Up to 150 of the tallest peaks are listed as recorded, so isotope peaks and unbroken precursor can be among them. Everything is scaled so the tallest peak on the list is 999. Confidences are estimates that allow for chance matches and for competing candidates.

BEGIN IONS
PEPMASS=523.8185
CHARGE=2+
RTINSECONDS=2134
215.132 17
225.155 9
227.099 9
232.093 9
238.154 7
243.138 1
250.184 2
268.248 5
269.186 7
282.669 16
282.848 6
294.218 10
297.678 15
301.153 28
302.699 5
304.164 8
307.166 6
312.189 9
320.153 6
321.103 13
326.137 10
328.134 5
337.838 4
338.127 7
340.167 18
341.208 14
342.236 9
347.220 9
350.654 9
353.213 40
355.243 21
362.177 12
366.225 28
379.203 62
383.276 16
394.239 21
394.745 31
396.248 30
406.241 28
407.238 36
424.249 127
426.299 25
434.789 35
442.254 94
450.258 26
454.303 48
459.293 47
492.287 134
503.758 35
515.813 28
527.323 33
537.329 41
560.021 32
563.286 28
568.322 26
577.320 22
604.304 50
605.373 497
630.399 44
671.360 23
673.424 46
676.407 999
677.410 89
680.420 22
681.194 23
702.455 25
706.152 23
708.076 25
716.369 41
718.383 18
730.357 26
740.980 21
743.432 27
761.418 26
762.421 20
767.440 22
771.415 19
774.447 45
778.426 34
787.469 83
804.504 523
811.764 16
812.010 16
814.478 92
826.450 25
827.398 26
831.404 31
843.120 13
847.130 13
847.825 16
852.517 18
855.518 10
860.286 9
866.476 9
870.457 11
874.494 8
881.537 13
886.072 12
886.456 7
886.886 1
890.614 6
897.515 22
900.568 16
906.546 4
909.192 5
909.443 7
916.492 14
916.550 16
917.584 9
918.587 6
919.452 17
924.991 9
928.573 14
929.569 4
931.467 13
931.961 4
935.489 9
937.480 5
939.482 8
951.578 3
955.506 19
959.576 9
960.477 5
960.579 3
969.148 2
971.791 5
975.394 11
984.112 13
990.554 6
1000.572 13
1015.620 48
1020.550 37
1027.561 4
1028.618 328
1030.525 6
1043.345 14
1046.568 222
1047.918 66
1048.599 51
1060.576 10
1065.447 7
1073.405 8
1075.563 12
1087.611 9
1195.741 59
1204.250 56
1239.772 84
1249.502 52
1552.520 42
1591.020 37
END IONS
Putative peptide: ELKAILRGF (0.99)
Precursor error: -5.7 ppm | Share of listed intensity explained: 49% | Cleavages seen: 7 of 8 | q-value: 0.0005 | Protein: Mediator of RNA polymerase II transcription subunit 14 (MED14, O60244) | Location: 415-423 | Observed mass: 1045.622 Da | Residues whose order the peaks leave open: R7-G8
Peak assignments:
- 215.132: a2
- 243.138: b2
- 353.213: b3-H2O
- 362.177: y3-NH3
- 379.203: y3
- 383.276: internal-ILR
- 394.239: y7-NH3++
- 424.249: b4-H2O
- 426.299: internal-LKAI
- 442.254: b4
- 454.303: internal-AILR
- 459.293: y8++
- 492.287: y4
- 537.329: b5-H2O
- 605.373: y5
- 676.407: y6
- 677.410: y6 13C
- 787.469: y7-NH3
- 804.504: y7
- 881.537: b8
- 900.568: y8-NH3
- 917.584: y8
- 918.587: y8 13C

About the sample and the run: Origin (species): Homo sapiens. Sample details: material: pleural effusion cells; clinical group: epithelioid malignant pleural mesothelioma; extract: HLA class I peptides (W6/32 immunoprecipitation). The spectra come from peptides that were not subjected to protease digestion. MS used: Bruker Daltonics timsTOF series.